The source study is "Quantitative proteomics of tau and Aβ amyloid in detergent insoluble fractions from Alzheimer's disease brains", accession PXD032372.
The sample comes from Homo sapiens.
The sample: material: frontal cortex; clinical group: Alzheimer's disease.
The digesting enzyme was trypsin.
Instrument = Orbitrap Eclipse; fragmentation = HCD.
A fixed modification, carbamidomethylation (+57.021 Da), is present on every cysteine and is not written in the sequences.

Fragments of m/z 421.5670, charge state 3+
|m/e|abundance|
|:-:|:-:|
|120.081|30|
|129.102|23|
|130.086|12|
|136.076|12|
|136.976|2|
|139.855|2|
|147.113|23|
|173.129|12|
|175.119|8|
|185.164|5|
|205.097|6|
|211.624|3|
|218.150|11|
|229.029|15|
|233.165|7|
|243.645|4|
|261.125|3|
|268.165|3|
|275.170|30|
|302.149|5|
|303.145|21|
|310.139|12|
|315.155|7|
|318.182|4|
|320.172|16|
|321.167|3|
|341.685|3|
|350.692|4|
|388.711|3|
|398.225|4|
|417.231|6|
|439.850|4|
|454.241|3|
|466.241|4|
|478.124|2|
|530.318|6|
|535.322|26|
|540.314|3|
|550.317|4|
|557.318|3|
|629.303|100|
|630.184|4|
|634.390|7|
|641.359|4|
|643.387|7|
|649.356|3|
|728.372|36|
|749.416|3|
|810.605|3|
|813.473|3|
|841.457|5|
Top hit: YRPPDVLFGAK [very high]
Modified residues: none
Elemental formula: C60H91N15O15
From protein: Cyclin-dependent kinase 5 (CDK5, Q00535)
Protein's organism: Homo sapiens
Measured neutral mass: 1261.679 Da
Cleavage: one end was not made by the enzyme
Order not shown by the fragments: none
Ions assigned: 629.303 -> b5; 728.372 -> b6; 275.170 -> y3; 120.081 -> immonium F; 535.322 -> y5; 129.102 -> y1-H2O; 147.113 -> y1; 303.145 -> b2-NH3; 320.172 -> b2; 136.076 -> immonium Y; 310.139 -> internal-PPD; 130.086 -> y1-NH3; 218.150 -> y2; 634.390 -> y6; 315.155 -> b5++; 205.097 -> internal-FG; 417.231 -> b3; 841.457 -> b7; 466.241 -> internal-RPPD; 550.317 -> y10++; 318.182 -> internal-LFG; 749.416 -> y7; 268.165 -> y5++; 211.624 -> y4++